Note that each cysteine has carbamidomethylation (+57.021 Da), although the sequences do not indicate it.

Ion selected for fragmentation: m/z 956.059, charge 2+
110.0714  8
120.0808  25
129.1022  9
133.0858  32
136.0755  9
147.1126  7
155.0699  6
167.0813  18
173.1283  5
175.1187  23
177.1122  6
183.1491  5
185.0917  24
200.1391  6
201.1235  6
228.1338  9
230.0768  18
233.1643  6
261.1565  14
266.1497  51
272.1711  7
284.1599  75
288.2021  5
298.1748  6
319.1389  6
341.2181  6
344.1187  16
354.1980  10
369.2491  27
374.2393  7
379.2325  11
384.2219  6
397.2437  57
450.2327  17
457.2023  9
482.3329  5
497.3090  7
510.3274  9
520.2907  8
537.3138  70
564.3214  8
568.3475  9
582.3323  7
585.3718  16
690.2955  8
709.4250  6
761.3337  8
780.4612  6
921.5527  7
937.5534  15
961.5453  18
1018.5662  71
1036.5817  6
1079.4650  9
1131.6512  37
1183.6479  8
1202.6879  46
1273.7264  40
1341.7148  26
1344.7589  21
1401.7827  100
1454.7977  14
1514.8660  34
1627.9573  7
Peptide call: PSVLIGAAAIGGAFTPSILR
Posterior probability: 99%
Other candidates: none close
Modified residues: none; Molecular formula: C88H147N23O24; Intensity explained: 65%; Bonds covered: 13 of 19; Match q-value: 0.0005; Measured neutral mass: 1910.103 Da; Order not shown by the fragments: P1-S2, G12-T15, P16-I18
Assignments:
110.0714  8 <n/a>
120.0808  25 <Imm-F>
129.1022  9 <n/a>
133.0858  32 <n/a>
136.0755  9 <n/a>
147.1126  7 <n/a>
155.0699  6 <n/a>
167.0813  18 <b2-H2O>
173.1283  5 <internal-SI-CO>
175.1187  23 <y1>
177.1122  6 <n/a>
183.1491  5 <n/a>
185.0917  24 <b2>
200.1391  6 <n/a>
201.1235  6 <internal-SI>
228.1338  9 <internal-IGG>
230.0768  18 <n/a>
233.1643  6 <n/a>
261.1565  14 <n/a>
266.1497  51 <b3-H2O>
272.1711  7 <n/a>
284.1599  75 <b3>
288.2021  5 <y2>
298.1748  6 <internal-PSI>
319.1389  6 <n/a>
341.2181  6 <n/a>
344.1187  16 <n/a>
354.1980  10 <n/a>
369.2491  27 <a4>
374.2393  7 <n/a>
379.2325  11 <b4-H2O>
384.2219  6 <n/a>
397.2437  57 <b4>
450.2327  17 <n/a>
457.2023  9 <n/a>
482.3329  5 <a5>
497.3090  7 <n/a>
510.3274  9 <b5>
520.2907  8 <n/a>
537.3138  70 <n/a>
564.3214  8 <n/a>
568.3475  9 <y5-NH3>
582.3323  7 <n/a>
585.3718  16 <y5>
690.2955  8 <n/a>
709.4250  6 <b8>
761.3337  8 <n/a>
780.4612  6 <b9>
921.5527  7 <n/a>
937.5534  15 <n/a>
961.5453  18 <y9>
1018.5662  71 <y10>
1036.5817  6 <n/a>
1079.4650  9 <n/a>
1131.6512  37 <y11>
1183.6479  8 <n/a>
1202.6879  46 <y12>
1273.7264  40 <y13>
1341.7148  26 <n/a>
1344.7589  21 <y14>
1401.7827  100 <y15>
1454.7977  14 <n/a>
1514.8660  34 <y16>
1627.9573  7 <y17>

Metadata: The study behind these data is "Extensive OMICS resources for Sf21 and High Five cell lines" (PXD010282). The study's record names Spodoptera frugiperda and Trichoplusia ni. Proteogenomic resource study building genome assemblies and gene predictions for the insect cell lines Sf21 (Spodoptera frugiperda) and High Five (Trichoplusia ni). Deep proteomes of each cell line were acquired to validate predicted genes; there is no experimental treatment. Recorded for this sample: strain: Sf21; material: cells; extract: tryptic peptides, high pH reversed-phase prefractionated; method: MaxQuant Andromeda peak list, HCD FTMS. Proteins were digested with trypsin. These are deconvoluted peaks, so an ion of higher charge, the precursor included, can appear at its 1+ m/z.